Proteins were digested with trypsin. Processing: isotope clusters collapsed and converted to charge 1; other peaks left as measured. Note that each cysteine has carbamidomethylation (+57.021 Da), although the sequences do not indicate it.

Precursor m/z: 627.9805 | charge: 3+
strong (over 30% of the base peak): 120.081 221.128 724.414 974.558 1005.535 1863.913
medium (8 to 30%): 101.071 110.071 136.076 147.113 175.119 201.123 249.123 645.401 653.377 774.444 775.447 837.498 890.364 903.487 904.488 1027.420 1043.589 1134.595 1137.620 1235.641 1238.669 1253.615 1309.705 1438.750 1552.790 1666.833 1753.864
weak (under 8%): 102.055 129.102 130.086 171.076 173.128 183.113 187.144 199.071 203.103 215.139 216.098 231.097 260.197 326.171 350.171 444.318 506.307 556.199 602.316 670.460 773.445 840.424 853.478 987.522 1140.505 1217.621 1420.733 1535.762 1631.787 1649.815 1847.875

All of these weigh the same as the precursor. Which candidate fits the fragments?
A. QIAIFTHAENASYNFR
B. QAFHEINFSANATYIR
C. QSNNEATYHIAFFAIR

C. b and y ions matched in the spectrum: 2 for A, 3 for B and 14 for C.

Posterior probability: 99%
Ion assignments:
- y1, 175.119
- y4, 506.307
- y5, 653.377
- y6, 724.414
- y7, 837.498
- y8, 974.558
- y9, 1137.620
- y10, 1238.669
- y11, 1309.705
- y12, 1438.750
- y13, 1552.790
- y14, 1666.833
- y15, 1753.864
- b2, 216.098
- y12-18, 1420.733
- y13-17, 1535.762
- y14-17, 1649.815
- b2-17, 199.071
- b5-17, 556.199
- b8-18, 890.364
- b9-18, 1027.420
- b10-18, 1140.505
- a1, 101.071
- imm E, 102.055
- imm H, 110.071
- imm F, 120.081
- imm Y, 136.076